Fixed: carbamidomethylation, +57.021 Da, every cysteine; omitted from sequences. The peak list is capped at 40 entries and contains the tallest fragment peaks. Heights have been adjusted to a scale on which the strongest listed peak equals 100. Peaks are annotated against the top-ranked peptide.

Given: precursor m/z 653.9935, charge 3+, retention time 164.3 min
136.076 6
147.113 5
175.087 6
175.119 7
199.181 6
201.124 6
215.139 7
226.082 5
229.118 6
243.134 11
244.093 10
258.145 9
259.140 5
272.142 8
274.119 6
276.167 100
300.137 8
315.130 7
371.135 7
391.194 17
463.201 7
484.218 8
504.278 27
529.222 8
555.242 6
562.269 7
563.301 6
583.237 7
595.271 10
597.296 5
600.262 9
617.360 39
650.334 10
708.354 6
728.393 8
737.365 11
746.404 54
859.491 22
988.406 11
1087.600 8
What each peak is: 175.119 y1, 276.167 y2, 391.194 y3, 504.278 y4, 617.360 y5, 746.404 y6, 859.491 y7, 1087.600 y9, 529.222 b5, 600.262 b6, 988.406 b9, 259.140 y2-17, 728.393 y6-18, 583.237 b6-17, 258.145 a3, 201.124 internal-DL-28, 215.139 internal-LE-28, 226.082 internal-NE-18, 229.118 internal-DL, 243.134 internal-LE, 244.093 internal-NE, 274.119 internal-AW[Oxidation], 315.130 internal-NEA
Peptide call: DGLNEAW[Oxidation]ADLLELIDTR (75%)
Observed mass: 1958.959 Da

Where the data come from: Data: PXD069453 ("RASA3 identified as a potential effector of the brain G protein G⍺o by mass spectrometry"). The analysed material came from Mus musculus. The study asks whether activated Gαo directly binds effector proteins in the brain. Gαo complexes were immunopurified from mouse brain lysates pretreated with GDP or GTPγS, with control IgG immunoprecipitations as negative controls, in triplicate, and analysed by LC-MS/MS to find proteins enriched with active Gαo. Sample conditions: material: whole brain lysate immunoprecipitate; treatment: anti-Gαo IP, GDP; dose: 100 µM nucleotide; extract: gel plug in-gel tryptic digest. Enzyme: trypsin. Acquisition: HCD on Q Exactive Plus.